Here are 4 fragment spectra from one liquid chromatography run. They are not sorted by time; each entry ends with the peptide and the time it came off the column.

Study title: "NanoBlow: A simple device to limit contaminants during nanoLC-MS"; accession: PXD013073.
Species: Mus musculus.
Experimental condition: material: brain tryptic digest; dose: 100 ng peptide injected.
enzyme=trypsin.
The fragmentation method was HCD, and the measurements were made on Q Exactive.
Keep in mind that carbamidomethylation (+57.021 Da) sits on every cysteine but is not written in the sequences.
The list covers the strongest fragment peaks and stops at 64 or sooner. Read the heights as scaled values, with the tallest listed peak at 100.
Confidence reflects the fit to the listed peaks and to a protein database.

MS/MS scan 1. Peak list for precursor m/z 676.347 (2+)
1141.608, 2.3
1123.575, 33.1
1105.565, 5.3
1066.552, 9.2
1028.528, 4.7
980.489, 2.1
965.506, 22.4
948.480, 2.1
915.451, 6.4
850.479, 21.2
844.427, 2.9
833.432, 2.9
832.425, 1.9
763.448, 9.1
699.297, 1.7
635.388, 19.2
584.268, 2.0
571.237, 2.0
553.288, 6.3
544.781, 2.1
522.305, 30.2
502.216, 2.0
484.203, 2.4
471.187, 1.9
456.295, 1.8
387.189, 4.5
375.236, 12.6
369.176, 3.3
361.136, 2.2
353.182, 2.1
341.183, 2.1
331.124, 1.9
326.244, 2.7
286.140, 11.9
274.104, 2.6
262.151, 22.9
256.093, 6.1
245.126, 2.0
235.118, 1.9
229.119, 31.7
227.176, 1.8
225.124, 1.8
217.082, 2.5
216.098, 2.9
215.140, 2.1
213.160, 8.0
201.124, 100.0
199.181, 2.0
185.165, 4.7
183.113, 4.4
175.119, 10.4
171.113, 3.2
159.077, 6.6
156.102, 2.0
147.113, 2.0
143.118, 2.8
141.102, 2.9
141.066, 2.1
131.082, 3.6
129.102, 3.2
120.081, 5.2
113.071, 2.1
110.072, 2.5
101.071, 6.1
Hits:
#1 DLGTDSQIFISR, probability 99%
Peak identities:
a2 201.124
y10 1123.575
b2 229.119
y4 522.305
y2 262.151
y8 965.506
y7 850.479
y5 635.388
y3 375.236
b3 286.140
y1 175.119
y9 1066.552
y6 763.448
internal-GT 159.077
y10-H2O^2 553.288
internal-GTD-H2O 256.093
Imm-Q 101.071
y10-H2O 1105.565
Imm-F 120.081
b4 387.189
internal-GT-CO 131.082
b4-H2O 369.176
internal-LG 171.113
internal-SQ 216.098
internal-LG-CO 143.118
internal-GTD 274.104
internal-TD 217.082
b5-H2O 484.203
internal-GTDS 361.136
y8-NH3 948.480
internal-GT-H2O 141.066
b5 502.216
y2-NH3 245.126
b6-H2O 571.237
internal-DSQ 331.124
b7-H2O 699.297
Recorded at 62.9 min

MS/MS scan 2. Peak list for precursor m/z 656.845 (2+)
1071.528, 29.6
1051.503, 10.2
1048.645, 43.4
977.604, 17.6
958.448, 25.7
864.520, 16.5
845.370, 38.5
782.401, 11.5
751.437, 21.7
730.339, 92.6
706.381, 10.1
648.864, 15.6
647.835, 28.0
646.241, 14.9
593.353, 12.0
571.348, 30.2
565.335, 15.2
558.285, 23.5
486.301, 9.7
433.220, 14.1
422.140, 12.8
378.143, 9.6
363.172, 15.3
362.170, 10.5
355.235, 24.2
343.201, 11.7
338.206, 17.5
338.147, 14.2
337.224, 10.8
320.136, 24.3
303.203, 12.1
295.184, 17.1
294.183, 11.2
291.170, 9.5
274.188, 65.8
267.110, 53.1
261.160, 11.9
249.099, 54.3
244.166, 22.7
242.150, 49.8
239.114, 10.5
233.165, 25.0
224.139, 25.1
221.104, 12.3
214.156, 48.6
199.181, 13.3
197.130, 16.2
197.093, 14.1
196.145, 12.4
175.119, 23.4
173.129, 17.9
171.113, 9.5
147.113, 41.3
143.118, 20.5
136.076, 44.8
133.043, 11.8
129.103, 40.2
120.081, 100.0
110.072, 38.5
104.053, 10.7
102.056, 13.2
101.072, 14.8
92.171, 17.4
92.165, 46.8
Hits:
#1 QLLIDPEDDVR, probability 99%
Peak identities:
y6 730.339
y2 274.188
b2 242.150
a2 214.156
y7 845.370
y9 1071.528
parent-H2O^2 647.835
y8 958.448
b2-H2O 224.139
b3 355.235
y1 175.119
b3-NH3 338.206
b5-H2O 565.335
a1 101.072
Imm-E 102.056
b3-H2O 337.224
Recorded at 60.9 min

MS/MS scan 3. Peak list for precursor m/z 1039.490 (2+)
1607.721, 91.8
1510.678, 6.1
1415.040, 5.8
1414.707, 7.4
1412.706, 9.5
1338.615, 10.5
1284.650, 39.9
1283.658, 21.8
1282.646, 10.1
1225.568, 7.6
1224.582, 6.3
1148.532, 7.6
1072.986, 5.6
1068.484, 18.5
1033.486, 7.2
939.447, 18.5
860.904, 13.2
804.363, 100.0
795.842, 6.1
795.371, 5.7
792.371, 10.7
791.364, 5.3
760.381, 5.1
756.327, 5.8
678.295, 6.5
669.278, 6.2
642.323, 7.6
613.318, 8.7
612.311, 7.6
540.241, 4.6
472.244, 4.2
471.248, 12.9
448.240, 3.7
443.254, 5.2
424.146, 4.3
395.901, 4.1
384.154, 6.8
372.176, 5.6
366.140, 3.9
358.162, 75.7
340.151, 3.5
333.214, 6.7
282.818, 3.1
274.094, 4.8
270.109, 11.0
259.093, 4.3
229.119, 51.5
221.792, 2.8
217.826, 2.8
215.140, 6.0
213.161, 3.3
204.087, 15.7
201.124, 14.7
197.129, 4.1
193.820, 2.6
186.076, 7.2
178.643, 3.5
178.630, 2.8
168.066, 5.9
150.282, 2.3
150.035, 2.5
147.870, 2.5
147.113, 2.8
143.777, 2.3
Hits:
#1 VEELPGDNGVEFTQDDSVK, probability 99%
Peak identities:
y15^2 804.363
y15 1607.721
b3 358.162
b2 229.119
y9 1068.484
y8 939.447
a2 201.124
y16^2 860.904
b4 471.248
internal-PGD 270.109
y7 792.371
y12 1338.615
internal-PGDN 384.154
y3 333.214
y11 1224.582
y15-NH3^2 795.842
y14 1510.678
y15-H2O^2 795.371
internal-EEL 372.176
a4 443.254
internal-PGDNGV 540.241
internal-EE 259.093
y4 448.240
b3-H2O 340.151
y1 147.113
Recorded at 58.7 min

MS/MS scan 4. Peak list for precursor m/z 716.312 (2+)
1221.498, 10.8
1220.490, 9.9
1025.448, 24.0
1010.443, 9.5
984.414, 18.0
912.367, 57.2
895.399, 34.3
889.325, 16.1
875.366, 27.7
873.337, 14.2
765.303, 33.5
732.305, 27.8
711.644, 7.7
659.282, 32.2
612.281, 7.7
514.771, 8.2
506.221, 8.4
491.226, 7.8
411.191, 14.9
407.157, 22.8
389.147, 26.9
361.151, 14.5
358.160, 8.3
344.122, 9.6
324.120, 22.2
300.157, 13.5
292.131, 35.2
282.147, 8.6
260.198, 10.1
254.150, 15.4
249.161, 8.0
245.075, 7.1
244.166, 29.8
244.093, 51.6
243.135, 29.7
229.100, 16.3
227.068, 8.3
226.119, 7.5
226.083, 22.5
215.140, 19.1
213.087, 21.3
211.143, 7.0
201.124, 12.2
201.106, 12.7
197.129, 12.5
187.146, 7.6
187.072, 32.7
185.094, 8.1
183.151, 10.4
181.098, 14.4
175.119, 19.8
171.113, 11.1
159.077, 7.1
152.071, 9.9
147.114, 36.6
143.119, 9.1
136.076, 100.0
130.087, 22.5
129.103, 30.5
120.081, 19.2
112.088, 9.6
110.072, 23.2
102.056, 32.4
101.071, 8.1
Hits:
#1 ENYLFNCSCPK, probability 99%
Peak identities:
Imm-Y 136.076
y7 912.367
b2 244.093
y1 147.114
y6 765.303
a1 102.056
y1-H2O 129.103
y2 244.166
b3-H2O 389.147
y8 1025.448
b3 407.157
b2-H2O 226.083
y1-NH3 130.087
Imm-F 120.081
b2-NH3 227.068
y4 491.226
Recorded at 46.4 min